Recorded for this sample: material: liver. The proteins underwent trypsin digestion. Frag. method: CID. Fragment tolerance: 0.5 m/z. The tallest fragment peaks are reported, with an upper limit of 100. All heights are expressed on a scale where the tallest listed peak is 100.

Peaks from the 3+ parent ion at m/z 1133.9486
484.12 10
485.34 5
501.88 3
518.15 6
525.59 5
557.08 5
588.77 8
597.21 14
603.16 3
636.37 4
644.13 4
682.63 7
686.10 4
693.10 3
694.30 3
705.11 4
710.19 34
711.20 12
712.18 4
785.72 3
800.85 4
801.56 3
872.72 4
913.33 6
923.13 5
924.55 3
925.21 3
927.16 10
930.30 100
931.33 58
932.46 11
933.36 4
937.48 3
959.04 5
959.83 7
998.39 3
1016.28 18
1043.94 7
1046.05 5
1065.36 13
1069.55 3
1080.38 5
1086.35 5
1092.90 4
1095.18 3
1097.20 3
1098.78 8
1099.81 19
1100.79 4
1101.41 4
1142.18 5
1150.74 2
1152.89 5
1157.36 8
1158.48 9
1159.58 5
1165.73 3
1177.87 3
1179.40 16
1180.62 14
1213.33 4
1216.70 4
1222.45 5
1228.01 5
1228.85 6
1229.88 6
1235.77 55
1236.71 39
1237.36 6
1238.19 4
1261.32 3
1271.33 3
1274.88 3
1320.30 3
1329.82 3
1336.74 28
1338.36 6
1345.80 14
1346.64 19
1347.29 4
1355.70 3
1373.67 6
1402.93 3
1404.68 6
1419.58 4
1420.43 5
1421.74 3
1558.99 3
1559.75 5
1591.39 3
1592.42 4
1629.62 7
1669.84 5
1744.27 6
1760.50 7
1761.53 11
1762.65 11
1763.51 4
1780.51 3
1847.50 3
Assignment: [+57.0215]-ILAELLPQYLDQDLYAIVNGGIPETTELLK - 40%
Matched peaks: 484.12 = b(4) | 597.21 = b(5) | 603.16 = y(5) | 710.19 = b(6) | 711.20 = b(6) iso1 | 913.33 = y(8)-NH3 | 930.30 = y(8) | 931.33 = y(8) iso1 | 1065.36 = b(18)^2 | 1157.36 = y(11) | 1179.40 = b(21)^2 | 1235.77 = b(22)^2 | 1336.74 = y(24)-H2O^2 | 1345.80 = y(24)^2